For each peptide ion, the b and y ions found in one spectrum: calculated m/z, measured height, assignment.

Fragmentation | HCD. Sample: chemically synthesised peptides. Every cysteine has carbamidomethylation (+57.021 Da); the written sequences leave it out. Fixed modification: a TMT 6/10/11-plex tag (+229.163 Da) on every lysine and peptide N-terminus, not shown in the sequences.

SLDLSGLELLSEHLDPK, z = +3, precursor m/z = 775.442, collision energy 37
317.202 50 b1
376.276 170 y1
419.753 90 y5++
430.286 30 b2
473.328 999 y2
484.274 20 y6++
527.790 30 y7++
545.313 140 b3
584.332 30 y8++
588.355 170 y3
658.397 120 b4
701.440 80 y4
745.429 50 b5
802.451 200 b6
812.443 30 b13++
838.498 50 y5
915.535 100 b7
926.499 50 b15++
967.541 20 y6
1044.578 260 b8
1054.573 50 y7
1157.661 110 b9
1270.746 60 b10
1486.820 40 b12

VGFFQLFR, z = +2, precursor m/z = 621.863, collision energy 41
175.119 999 y1
322.187 140 y2
329.239 270 b1
386.260 260 b2
435.271 90 y3
533.328 989 b3
563.330 80 y4
680.397 629 b4
710.398 100 y5
808.456 789 b5
857.467 60 y6
914.488 410 y7
921.540 140 b6

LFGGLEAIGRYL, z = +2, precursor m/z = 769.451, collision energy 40
132.102 20 y1
295.165 260 y2
343.254 999 b1
451.266 90 y3
490.323 320 b2
496.282 20 y9++
508.288 210 y4
547.344 160 b3
598.327 20 y11++
604.366 569 b4
621.372 110 y5
622.372 310 b10++
692.409 500 y6
703.903 40 b11++
717.450 509 b5
821.452 90 y7
846.492 869 b6
917.529 719 b7
934.536 50 y8
991.557 110 y9
1030.613 130 b8
1048.579 380 y10
1087.635 70 b9
1195.647 689 y11

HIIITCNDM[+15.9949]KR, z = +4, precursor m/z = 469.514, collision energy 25
175.119 35 y1
184.118 24 b1++
240.660 94 b2++
297.202 188 b3++
340.210 35 y3++
353.744 59 b4++
356.842 12 y6+++
367.229 353 b1
390.525 35 y7+++
404.268 12 b5++
428.220 47 y8+++
454.745 47 y5++
465.914 12 y9+++
480.313 564 b2
534.760 200 y6++
585.284 752 y7++
593.397 270 b3
641.826 999 y8++
698.368 153 y9++
706.481 35 b4

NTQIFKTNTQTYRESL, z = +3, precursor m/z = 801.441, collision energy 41
132.102 150 y1
219.134 120 y2
344.213 699 b1
445.261 440 b2
504.278 120 y4
573.319 999 b3
595.869 340 b6++
646.392 150 b7++
667.341 130 y5
686.403 440 b4
703.414 240 b8++
753.938 120 b9++
768.389 140 y6
785.425 60 y11++
817.967 120 b10++
833.472 220 b5
858.960 80 y12++
868.491 70 b11++
896.447 90 y7
915.502 30 y13++
950.022 50 b12++
997.495 120 y8
1030.055 30 y15++
1111.538 130 y9
1212.585 210 y10

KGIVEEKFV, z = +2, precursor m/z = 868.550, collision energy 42
118.086 70 y1
557.847 80 b6++
587.428 999 b1
622.413 310 y3
644.450 460 b2
736.476 170 b7++
751.455 230 y4
757.534 539 b3
856.602 320 b4
880.498 170 y5
979.566 140 y6
985.645 310 b5
1114.687 280 b6
1149.672 240 y8

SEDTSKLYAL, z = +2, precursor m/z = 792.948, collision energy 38
203.139 20 y2
317.202 170 b1
446.245 200 b2
553.808 719 b6++
561.272 829 b3
610.350 859 b7++
662.319 130 b4
691.882 999 b8++
727.401 500 b9++
749.352 110 b5
836.544 70 y5
923.576 80 y6
1024.624 200 y7
1106.609 20 b6
1139.651 60 y8
1268.694 50 y9

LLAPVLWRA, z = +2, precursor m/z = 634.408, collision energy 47
246.156 130 y2
343.254 969 b1
432.235 80 y3
456.338 619 b2
527.375 999 b3
545.319 50 y4
624.428 100 b4
644.388 10 y5
723.497 220 b5
741.441 140 y6
812.478 60 y7
836.581 50 b6
925.562 70 y8

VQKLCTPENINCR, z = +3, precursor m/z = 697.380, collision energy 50
175.119 898 y1
329.239 999 b1
335.150 266 y2
407.781 506 b3++
449.193 190 y3
457.297 759 b2
464.323 240 b4++
544.339 266 b5++
562.277 126 y4
594.862 89 b6++
643.389 25 b7++
676.320 253 y5
707.910 25 b8++
805.362 51 y6
814.555 51 b3
902.415 177 y7
927.639 25 b4
1163.493 25 y9

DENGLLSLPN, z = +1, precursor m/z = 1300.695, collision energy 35
133.061 10 y1
230.114 260 y2
343.198 30 y3
345.197 689 b1
474.240 310 b2
588.283 290 b3
645.304 699 b4
758.388 999 b5
827.462 40 y8
871.472 559 b6
958.504 529 b7
1071.588 70 b8

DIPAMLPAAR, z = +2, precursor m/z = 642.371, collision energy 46
175.119 340 y1
246.156 30 y2
317.193 10 y3
345.197 999 b1
414.246 180 y4
458.281 310 b2
527.330 40 y5
555.334 90 b3
626.371 390 b4
658.370 30 y6
729.408 120 y7
757.412 200 b5
826.460 180 y8
870.496 40 b6
939.544 170 y9

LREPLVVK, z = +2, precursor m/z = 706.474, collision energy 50
343.254 999 b1
344.252 126 y4++
376.276 757 y1
475.344 326 y2
499.355 505 b2
574.413 116 y3
628.398 200 b3
784.549 95 y5
838.535 105 b5
937.603 63 b6

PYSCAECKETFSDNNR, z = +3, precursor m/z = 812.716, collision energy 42
175.119 460 y1
289.162 90 y2
327.223 30 b1
403.205 999 y3
490.286 190 b2
518.232 50 y4
577.318 130 b3
605.264 110 y5
670.344 30 y9++
727.862 50 b8++
737.349 160 b4
750.359 40 y10++
752.332 80 y6
792.384 70 b9++
808.386 90 b5
842.907 20 b10++
853.380 160 y7
937.429 140 b6
973.930 20 y14++
982.422 80 y8
1017.471 50 b13++
1055.462 20 y15++
1097.459 50 b7
1131.514 30 b15++